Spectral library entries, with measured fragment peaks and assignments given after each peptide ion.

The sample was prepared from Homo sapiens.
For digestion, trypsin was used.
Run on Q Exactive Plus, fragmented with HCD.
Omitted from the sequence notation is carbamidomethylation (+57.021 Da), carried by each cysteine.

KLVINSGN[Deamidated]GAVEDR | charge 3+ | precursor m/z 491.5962
120.08|141
127.09|43
129.07|41
129.10|680
130.09|148
136.08|162
140.14|189
141.10|96
143.12|187
145.06|89
147.11|247
158.09|90 [y1-17]
169.10|69
171.11|264
173.06|75
173.13|249
175.12|512 [y1]
183.15|60
184.07|62
185.17|153
186.12|91
197.16|60
201.12|220
204.13|316
213.16|70
215.14|50
228.13|78 [internal GAV]
239.18|41
240.13|47
244.09|46 [internal N[Deamidated]GA]
255.11|44
259.63|46 [y4^2]
273.12|72 [y2-17]
273.15|70
284.20|133
290.15|248 [y2]
291.17|999
319.21|43 [b6-18^2]
323.24|57 [b3-18]
327.17|44
332.19|87
334.27|40
335.27|63
341.26|140 [b3]
352.30|69
371.23|62
378.32|43
401.18|60 [y3-18]
404.25|40
419.19|462 [y3]
426.34|40 [a4]
447.22|68
454.34|149 [b4]
473.27|41
518.26|431 [y4]
544.28|97
551.36|63 [b5-17]
589.29|135 [y5]
601.29|268
646.32|225 [y6]
700.36|123
761.34|113 [y7]
818.37|47 [y8]
884.49|79 [b9]
Assignment confidence: 99%